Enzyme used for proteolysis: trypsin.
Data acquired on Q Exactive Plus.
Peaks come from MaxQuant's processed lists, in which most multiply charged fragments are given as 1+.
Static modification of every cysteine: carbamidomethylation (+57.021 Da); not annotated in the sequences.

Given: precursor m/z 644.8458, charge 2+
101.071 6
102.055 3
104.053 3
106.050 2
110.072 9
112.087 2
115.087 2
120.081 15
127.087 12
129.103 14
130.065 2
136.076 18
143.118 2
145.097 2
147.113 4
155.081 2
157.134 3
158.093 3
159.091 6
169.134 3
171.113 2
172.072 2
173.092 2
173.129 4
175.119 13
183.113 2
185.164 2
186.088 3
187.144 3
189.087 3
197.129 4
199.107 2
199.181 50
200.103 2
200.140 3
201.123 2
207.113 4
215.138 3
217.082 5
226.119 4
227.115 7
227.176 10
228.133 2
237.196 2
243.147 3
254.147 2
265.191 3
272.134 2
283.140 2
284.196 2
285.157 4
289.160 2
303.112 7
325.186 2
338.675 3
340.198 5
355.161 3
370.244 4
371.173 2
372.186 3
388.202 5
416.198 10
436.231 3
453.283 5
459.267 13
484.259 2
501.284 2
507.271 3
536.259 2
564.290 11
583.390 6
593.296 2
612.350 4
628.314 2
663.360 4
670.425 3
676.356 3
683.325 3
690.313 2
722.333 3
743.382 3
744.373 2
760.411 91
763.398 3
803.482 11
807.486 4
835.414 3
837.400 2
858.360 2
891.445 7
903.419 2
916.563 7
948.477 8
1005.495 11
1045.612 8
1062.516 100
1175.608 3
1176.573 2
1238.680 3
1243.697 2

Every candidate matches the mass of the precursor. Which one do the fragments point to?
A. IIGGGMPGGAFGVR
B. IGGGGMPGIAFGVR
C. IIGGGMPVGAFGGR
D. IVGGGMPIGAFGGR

Option C. b and y ions with a match: 10 for A, 5 for B, 14 for C and 6 for D.

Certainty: confident
Fragment assignments:
y12+	1062.516
y8+	760.411
a2+	199.181
imm F	120.081
y1+	175.119
y11+	1005.495
y6+	564.290
b2+	227.176
y10+	948.477
internal GGGM	303.112
y9+	891.445
y7+	663.360
internal IGGG	285.157
internal PV	197.129
internal PV-CO	169.134
imm M	104.053
y4+	436.231
y13+	1175.608
y5+	507.271
y1-NH3+	158.093
y8-NH3+	743.382
internal IG	171.113
b3+	284.196
y3+	289.160
internal IG-CO	143.118
y3-NH3+	272.134
internal PVGA	325.186
imm R-NH3	112.087
internal IGG	228.133
internal GGG	172.072